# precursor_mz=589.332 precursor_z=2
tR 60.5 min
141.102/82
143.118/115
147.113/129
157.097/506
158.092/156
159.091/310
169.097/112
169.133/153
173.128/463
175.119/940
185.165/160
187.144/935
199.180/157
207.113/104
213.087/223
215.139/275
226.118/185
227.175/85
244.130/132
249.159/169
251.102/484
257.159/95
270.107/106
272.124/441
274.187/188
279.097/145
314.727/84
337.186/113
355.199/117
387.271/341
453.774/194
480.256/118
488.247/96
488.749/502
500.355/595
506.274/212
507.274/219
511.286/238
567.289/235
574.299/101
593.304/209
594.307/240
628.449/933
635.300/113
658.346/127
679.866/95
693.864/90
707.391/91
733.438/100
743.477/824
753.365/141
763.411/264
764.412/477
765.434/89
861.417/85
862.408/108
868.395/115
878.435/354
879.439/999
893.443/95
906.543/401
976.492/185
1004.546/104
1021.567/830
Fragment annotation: 175.119 -> y1+ +R | 274.187 -> y2+ +V | 387.271 -> y3+ +I | 500.355 -> y4+ +L | 628.449 -> y5+ +K | 314.727 -> y5++ | 743.477 -> y6+ +D | 906.543 -> y7+ +Y | 453.774 -> y7++ | 1021.567 -> y8+ +D | 511.286 -> y8++ | 157.097 -> b2+ +GV | 272.124 -> b3+ +D | 158.092 -> y1-NH3+ | 257.159 -> y2-NH3+ | 1004.546 -> y8-NH3+ | 244.130 -> a3+ | 199.180 -> LI-CO internal | 227.175 -> LI internal | 251.102 -> DY-CO internal | 279.097 -> DY internal
Interpretation: GVDYDKLIVR (firm)
Formula: C53H88N14O16
Matched intensity: 46%
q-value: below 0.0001
From protein: Tryptophan--tRNA ligase, cytoplasmic (WARS1, A0A9L0R368)
Position in protein: 92-101
Protein's organism: Equus caballus
Residues whose order the peaks leave open: G1-V2
Likely interfering peptide: SRPRRETTYPAAVDWSAYAR (4+, m/z 589.05): 480.256 -> y4+ | 567.289 -> y5+ | 753.365 -> y6+ | 868.395 -> y7+

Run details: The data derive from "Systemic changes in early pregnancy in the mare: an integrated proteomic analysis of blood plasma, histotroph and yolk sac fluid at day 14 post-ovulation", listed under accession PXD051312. The specimen is from Equus caballus. The digestion used trypsin. MS2 fragmentation method: HCD.